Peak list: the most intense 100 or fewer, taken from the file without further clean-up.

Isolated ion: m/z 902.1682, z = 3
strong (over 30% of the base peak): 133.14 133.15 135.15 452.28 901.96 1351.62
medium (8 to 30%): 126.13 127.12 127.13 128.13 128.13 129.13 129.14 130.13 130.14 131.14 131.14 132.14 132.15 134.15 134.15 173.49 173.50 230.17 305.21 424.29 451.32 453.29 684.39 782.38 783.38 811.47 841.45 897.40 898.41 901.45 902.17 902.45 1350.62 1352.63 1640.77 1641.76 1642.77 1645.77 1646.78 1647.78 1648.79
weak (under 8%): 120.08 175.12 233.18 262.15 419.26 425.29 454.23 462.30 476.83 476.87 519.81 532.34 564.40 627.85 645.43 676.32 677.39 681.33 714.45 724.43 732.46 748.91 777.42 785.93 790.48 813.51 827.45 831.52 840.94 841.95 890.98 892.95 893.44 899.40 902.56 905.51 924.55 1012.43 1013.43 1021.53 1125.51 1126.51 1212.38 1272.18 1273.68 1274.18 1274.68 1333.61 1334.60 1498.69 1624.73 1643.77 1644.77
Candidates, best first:
  [+304.2071]-AK[+304.2071]DDSELEGQVISC[+57.0215]LK[+304.2071] - strong, 90%
Molecular formula: C98[13C]21H201N23[15N]6O38S | Error: -4.0 ppm | Share of listed intensity explained: 45% | Bonds covered: 11 of 15 | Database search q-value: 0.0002 | Protein: Golgi apparatus protein 1 (Glg1, Q61543) | Protein's organism: Mus musculus | Precursor neutral mass: 2703.483 Da
Fragment annotation: reporter ion (135.15); reporter ion (133.14); reporter ion (133.15); reporter ion (128.13); reporter ion (130.14); reporter ion (131.14); reporter ion (132.14); reporter ion (134.15); reporter ion (128.13); reporter ion (131.14); reporter ion (130.13); reporter ion (134.15); b10^2 (841.45); reporter ion (129.13); reporter ion (127.12); reporter ion (127.13); reporter ion (132.15); y4 (811.47); reporter ion (126.13); cleaved tag (305.21); reporter ion (129.14); y1 (451.32); precursor^3 (902.17); b7^2 (684.39); y5 (924.55); b8^2 (748.91); b6^2 (627.85); b9^2 (777.42); b11^2 (890.98); y3 (724.43); b4^2 (519.81); y2 (564.40); b10^2+i (841.95)
Another precursor seems to contribute: [+304.2071]-FPQLDDTSFANSR, 2+, precursor 901.46. Ions: y1 (175.12); y2 (262.15); b3 (677.39); y6 (681.33); y7 (782.38); b4 (790.48); y8 (897.40); b5 (905.51); y9 (1012.43); y10 (1125.51); y12 (1350.62)

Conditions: Sample species: Mus musculus. Proteins were subjected to digestion with trypsin. Setup: Orbitrap Fusion, HCD.